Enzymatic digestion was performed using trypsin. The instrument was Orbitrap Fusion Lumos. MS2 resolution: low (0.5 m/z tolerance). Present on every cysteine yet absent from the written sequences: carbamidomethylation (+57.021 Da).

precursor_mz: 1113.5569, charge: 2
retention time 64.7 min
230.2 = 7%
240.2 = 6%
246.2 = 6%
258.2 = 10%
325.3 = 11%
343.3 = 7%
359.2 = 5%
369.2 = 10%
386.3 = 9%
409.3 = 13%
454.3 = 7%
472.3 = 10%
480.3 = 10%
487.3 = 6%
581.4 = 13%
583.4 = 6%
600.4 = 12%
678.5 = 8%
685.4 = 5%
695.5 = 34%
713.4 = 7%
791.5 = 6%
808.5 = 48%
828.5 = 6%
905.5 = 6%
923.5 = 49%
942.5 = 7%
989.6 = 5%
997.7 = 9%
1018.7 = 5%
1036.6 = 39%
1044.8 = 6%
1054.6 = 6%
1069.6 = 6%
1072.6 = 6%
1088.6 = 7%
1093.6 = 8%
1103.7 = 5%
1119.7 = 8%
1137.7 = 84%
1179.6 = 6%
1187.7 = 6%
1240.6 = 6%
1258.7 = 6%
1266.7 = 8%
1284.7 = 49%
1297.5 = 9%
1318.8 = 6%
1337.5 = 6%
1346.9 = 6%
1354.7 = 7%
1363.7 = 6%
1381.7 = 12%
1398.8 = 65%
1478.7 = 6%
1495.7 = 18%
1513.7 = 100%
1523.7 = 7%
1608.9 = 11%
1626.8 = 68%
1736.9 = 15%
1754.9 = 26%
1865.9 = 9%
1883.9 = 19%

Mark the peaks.
246.2: y2 | 409.3: y3 | 480.3: y4 | 581.4: y5 | 808.5: y7 | 923.5: y8 | 1036.6: y9 | 1137.7: y10 | 1284.7: y11 | 1398.8: y12 | 1513.7: y13 | 1626.8: y14 | 1754.9: y15 | 1883.9: y16 | 343.3: b3 | 472.3: b4 | 600.4: b5 | 713.4: b6 | 828.5: b7 | 942.5: b8 | 678.5: y6-NH3 | 791.5: y7-NH3 | 905.5: y8-H2O | 1018.7: y9-H2O | 1119.7: y10-H2O | 1266.7: y11-H2O | 1381.7: y12-NH3 | 1495.7: y13-H2O | 1608.9: y14-H2O | 1736.9: y15-H2O | 997.7: y17-H2O^2+ | 325.3: b3-H2O | 454.3: b4-H2O | 583.4: b5-NH3 | 1072.6: b9-NH3 | 685.4: a6 | 695.5: y6 or b6-H2O

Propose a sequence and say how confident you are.
LTQEQLDNFTLDINTAYAR
Estimated confidence: 99%

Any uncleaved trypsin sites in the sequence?
Missed sites: 0.

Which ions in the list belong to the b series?
b3, b4, b5, b6, b7 and b8.